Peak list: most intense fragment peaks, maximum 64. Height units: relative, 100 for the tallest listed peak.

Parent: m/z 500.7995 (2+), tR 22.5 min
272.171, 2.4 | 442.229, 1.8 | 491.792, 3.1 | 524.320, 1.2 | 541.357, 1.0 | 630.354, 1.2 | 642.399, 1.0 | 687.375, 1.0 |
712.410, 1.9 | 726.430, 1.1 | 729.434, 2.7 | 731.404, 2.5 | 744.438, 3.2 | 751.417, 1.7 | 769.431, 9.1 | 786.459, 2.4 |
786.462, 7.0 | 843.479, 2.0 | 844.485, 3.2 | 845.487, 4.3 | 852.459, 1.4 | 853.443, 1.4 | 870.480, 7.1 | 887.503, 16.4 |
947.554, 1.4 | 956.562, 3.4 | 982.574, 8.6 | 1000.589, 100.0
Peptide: ITGSTLRPR
Certainty: 99%
Chemical formula: C42H77N15O13 | Calculated monoisotopic mass: 999.5825 Da | Matched intensity: 76% | Backbone bonds with an ion: 5 of 8 | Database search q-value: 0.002 | Precursor neutral mass: 999.584 Da | Residues whose order the peaks leave open: G3-S4, L6-R7, P8-R9
Ion assignments: 1000.589 = precursor, 887.503 = y8, 769.431 = y7-NH3, 870.480 = y8-NH3, 491.792 = precursor-H2O²⁺, 729.434 = b7, 272.171 = y2, 786.459 = y7, 442.229 = b5-H2O, 541.357 = y4, 642.399 = y5

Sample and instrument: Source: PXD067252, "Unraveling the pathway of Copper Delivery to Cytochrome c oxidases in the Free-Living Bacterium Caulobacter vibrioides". Taxonomy: Caulobacter vibrioides NA1000. Proteolysis was carried out with trypsin. Instrument of acquisition: timsTOF Pro.